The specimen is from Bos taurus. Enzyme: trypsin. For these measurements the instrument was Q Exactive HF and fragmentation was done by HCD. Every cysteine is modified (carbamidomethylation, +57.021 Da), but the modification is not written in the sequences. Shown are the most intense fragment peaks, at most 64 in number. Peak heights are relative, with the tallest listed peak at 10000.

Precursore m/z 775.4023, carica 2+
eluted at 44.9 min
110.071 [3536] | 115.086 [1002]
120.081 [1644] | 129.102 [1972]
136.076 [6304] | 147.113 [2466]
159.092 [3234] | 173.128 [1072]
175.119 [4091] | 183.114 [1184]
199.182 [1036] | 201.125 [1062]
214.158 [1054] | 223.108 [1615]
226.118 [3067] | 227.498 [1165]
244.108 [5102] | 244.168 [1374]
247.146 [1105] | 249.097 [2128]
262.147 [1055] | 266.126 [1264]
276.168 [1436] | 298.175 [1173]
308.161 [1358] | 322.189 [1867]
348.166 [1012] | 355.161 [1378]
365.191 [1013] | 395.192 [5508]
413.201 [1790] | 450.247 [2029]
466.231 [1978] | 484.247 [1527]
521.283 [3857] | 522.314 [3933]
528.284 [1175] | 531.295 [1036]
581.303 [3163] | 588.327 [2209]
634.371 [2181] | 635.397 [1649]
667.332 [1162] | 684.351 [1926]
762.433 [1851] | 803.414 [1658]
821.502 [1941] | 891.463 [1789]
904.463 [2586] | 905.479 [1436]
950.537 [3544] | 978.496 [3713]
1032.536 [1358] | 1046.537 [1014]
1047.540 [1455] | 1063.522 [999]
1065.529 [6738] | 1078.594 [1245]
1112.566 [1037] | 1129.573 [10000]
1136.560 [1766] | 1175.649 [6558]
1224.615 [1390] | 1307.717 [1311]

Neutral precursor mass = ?
1548.790 Da, found by subtracting 1.00728 from the m/z and multiplying the difference by 2.

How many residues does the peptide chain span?
The peptide is 13 residues long.

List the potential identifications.
GWMPQESVLPHLR, almost certain

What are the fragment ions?
y10 1175.649
b2 244.108
y1 175.119
y4 522.314
y8 950.537
immonium H 110.071
immonium W 159.092
y10^2 588.327
y7 821.502
y5 635.397
internal PQE 355.161
y9 1078.594
y9-NH3^2 531.295

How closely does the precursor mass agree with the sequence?
The calculated m/z is 775.4008, so the error is +1.9 ppm.

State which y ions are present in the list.
y1, y4, y5, y7, y8, y9 and y10.